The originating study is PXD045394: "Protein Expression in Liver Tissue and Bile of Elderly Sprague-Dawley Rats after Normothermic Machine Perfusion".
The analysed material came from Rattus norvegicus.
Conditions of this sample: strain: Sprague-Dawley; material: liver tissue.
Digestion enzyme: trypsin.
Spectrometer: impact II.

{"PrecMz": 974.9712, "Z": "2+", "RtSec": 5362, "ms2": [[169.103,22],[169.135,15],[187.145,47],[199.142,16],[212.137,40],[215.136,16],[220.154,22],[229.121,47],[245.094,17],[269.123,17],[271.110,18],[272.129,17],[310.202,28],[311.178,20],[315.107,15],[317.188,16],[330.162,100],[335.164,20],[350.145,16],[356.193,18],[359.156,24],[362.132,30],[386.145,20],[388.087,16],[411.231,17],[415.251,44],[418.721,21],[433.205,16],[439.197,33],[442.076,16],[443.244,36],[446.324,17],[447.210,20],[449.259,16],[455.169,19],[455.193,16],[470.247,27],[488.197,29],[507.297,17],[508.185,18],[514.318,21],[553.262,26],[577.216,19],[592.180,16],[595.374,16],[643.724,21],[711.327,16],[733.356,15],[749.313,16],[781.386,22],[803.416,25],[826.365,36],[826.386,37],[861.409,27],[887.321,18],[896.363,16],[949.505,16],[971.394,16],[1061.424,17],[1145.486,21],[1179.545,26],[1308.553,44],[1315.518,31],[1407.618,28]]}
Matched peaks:
b3: 330.162
a2: 187.145
a4: 415.251
y12: 1308.553
y8: 826.386
b4: 443.244
y13: 1407.618
y11: 1145.486
b2: 215.136
Peptide candidates:
* TIDLVVYGDFN[Deamidated]GFSAMAK [45%]
Precursor neutral mass: 1947.928 Da